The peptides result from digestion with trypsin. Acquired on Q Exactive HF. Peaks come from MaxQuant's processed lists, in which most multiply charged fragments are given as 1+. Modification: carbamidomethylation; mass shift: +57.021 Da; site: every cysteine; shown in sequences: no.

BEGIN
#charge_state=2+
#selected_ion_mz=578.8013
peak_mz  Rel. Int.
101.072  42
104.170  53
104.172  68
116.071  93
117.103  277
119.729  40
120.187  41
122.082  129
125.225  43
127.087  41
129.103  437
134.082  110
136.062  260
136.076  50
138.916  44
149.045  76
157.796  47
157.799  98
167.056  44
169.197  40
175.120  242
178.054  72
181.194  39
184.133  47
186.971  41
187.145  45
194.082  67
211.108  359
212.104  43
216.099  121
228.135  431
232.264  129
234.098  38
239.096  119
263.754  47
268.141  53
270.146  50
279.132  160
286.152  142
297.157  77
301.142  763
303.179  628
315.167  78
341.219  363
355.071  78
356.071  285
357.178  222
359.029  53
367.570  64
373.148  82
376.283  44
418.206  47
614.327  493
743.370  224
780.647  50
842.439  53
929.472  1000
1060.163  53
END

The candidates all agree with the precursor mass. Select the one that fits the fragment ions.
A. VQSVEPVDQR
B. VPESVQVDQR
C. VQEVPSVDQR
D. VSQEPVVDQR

A = VQSVEPVDQR.

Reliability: 99%
Annotated peaks: 929.47 y8, 303.18 y2, 614.33 y5, 228.14 b2, 211.11 b2-NH3, 175.12 y1, 743.37 y6, 286.15 y2-NH3, 216.10 QS internal, 315.17 b3, 297.16 b3-H2O, 842.44 y7, 418.21 y3, 101.07 Imm-Q